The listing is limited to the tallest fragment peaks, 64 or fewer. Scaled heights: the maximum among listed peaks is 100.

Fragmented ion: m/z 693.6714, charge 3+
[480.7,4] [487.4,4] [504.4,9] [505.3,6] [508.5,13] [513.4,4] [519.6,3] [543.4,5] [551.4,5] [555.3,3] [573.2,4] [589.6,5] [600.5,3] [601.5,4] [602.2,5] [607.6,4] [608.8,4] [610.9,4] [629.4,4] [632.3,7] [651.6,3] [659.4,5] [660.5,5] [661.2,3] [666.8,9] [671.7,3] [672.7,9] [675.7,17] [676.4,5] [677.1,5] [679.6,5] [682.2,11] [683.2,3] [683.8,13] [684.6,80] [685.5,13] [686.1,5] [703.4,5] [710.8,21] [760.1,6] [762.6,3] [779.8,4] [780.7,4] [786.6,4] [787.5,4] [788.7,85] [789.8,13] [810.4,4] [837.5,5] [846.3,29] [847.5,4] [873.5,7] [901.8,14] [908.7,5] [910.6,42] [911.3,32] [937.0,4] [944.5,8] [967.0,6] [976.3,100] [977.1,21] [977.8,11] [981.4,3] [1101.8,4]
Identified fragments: y5 = 659.4, y11++ = 682.2, y14++ = 788.7, y15++ = 846.3, y16++ = 910.6, y17++ = 976.3, b4 = 504.4, b13++ or y12++ = 710.8
Best hit: KMEDGVGC(+57.02)LETAEEAKRR
Chance of being right: 0.99
Mods: carbamidomethylation on C8; Precursor mass error: +1.9 ppm; Matched intensity: 41%; Bonds covered: 6 of 17; Neutral mass: 2077.992 Da

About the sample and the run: The sample was sourced from Mus musculus. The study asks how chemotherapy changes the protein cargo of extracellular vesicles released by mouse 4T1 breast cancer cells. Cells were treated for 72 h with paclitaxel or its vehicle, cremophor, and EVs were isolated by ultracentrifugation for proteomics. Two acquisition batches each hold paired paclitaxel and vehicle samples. Conditions of this sample: strain: 4T1; material: extracellular vesicles; treatment: paclitaxel; time: 72 h; medium: EV-depleted medium with 5% FBS. Mass spectrometer used: LTQ Orbitrap Elite. Low-resolution MS/MS; allow 0.5 m/z on fragment masses.